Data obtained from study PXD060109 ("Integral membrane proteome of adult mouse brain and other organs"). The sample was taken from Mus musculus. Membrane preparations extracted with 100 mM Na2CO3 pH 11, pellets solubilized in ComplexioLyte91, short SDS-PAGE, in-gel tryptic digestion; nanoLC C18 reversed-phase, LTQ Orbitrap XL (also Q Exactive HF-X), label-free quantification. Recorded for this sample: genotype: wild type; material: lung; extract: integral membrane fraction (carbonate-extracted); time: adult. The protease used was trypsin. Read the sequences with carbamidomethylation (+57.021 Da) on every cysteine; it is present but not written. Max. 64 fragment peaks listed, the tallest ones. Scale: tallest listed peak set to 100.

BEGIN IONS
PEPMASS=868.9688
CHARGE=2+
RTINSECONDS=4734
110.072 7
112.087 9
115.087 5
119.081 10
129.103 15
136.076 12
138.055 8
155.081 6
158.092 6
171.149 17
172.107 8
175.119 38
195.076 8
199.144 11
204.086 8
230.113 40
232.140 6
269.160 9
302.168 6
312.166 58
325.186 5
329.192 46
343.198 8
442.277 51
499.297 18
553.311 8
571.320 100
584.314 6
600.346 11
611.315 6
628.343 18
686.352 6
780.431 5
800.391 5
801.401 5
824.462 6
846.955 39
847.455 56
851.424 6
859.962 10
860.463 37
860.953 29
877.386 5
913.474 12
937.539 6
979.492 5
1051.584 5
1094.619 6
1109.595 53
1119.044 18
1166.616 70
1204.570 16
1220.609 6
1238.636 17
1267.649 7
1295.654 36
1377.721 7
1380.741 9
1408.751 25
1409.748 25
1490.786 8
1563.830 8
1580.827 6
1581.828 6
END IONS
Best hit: TQLREPVLNDELPGR (99%)
Mods: none
Molecular formula: C74H125N23O25
Precursor mass error: +0.8 ppm
Intensity explained: 69%
Cleavages seen: 12 of 14
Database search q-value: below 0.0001
Protein: Flavin-containing monooxygenase 1 (Fmo1, P50285)
Location: 277-291
Protein's organism: Mus musculus
Neutral mass: 1735.923 Da
Order taken from the database: T1-Q2, P6-V7
Peak annotations: 112.087 is imm R-NH3; 155.081 is internal PG; 158.092 is y1-NH3; 175.119 is y1; 230.113 is b2; 232.140 is y2; 312.166 is y3-NH3; 325.186 is b3-H2O; 329.192 is y3; 343.198 is b3; 442.277 is y4; 499.297 is b4; 553.311 is y5-H2O; 571.320 is y5; 600.346 is a5; 611.315 is b5-NH3; 628.343 is b5; 686.352 is y6; 800.391 is y7; 801.401 is y7 M+1; 824.462 is b7; 859.962 is p-H2O(2+); 860.463 is p-NH3(2+); 913.474 is y8; 937.539 is b8; 1051.584 is b9; 1109.595 is y10; 1166.616 is b10; 1238.636 is y11; 1295.654 is b11; 1377.721 is y12-NH3; 1380.741 is a12; 1408.751 is b12; 1409.748 is b12 M+1; 1490.786 is y13-NH3